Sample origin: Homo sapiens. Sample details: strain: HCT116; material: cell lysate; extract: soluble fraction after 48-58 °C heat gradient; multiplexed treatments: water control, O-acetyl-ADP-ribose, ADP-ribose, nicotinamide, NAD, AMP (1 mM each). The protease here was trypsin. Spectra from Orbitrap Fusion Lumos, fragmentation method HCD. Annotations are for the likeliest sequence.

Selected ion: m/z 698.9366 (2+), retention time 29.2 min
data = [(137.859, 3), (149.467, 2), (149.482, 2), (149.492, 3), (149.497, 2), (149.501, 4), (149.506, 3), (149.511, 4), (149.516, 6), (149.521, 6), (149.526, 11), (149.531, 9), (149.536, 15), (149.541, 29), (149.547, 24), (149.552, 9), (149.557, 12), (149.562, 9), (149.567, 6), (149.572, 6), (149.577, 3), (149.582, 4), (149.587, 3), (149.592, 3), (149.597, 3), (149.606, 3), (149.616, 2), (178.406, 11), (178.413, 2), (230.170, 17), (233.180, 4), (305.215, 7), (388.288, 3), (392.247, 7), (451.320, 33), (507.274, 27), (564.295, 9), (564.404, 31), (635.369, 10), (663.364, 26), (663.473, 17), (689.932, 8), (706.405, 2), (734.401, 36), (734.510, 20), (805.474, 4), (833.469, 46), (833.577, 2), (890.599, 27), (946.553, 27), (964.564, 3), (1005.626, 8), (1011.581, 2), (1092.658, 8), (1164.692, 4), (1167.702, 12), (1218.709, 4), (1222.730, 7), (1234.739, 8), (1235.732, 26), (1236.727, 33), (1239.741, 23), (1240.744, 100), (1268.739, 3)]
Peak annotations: y1 +K(+304.21) at 451.320; y2 +L at 564.404; y3 +V at 663.473; y4 +A at 734.510; y5 +V at 833.577; y6 +G at 890.599; y7 +D at 1005.626; b1 +(+304.21)-S at 392.247; b2 +D at 507.274; b3 +G at 564.295; b4 +V at 663.364; b5 +A at 734.401; b6 +V at 833.469; b7 +L at 946.553; a4 at 635.369; a5 at 706.405; a6 at 805.474; precursor-H2O++ at 689.932; whole tag at 305.215
Best candidate: (+304.21)-SDGVAVLK(+304.21), 99%
Cleavages seen: 7 of 7; Protein match: 60 kDa heat shock protein, mitochondrial (HSPD1, P10809); Species: Homo sapiens; Precursor neutral mass: 1395.859 Da; Termini: one end was not made by the enzyme; Stretches of unproven order: none